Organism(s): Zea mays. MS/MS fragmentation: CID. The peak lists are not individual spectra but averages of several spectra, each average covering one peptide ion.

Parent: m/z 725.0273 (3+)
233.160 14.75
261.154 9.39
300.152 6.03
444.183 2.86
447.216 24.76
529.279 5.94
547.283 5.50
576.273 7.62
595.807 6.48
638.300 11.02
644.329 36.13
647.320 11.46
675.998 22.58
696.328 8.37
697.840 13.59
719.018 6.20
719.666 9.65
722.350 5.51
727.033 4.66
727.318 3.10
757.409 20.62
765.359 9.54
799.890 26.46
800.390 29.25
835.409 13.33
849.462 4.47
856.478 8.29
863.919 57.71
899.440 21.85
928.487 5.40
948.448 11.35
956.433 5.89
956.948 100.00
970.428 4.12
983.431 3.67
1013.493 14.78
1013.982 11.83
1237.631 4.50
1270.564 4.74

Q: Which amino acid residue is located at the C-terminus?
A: Arginine, R.

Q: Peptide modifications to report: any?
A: Yes. Mods: deamidation on N3.

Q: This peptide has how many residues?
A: The peptide has 22 residues.

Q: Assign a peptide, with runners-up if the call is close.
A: FLN(+0.98)AGAFGTGADGHVLPAEATR (secure, 99%)

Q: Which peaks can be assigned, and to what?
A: a2 at 233.160, b2 at 261.154, internal LN(+0.98)A at 300.152, b4 at 447.216, y5 at 547.283, y20^3+ at 638.300, y6 at 644.329, y13^2+ at 647.320, y21^3+ at 675.998, y14^2+ at 697.840, parent-18^3+ at 719.018, b7 at 722.350, y7 at 757.409, b16^2+ at 765.359, y16^2+ at 799.890, y16^2+ 13C at 800.390, y17^2+ at 835.409, y8 at 856.478, y18^2+ at 863.919, y19^2+ at 899.440, y20-17^2+ at 948.448, y20^2+ at 956.948, y21^2+ at 1013.493, y21^2+ 13C at 1013.982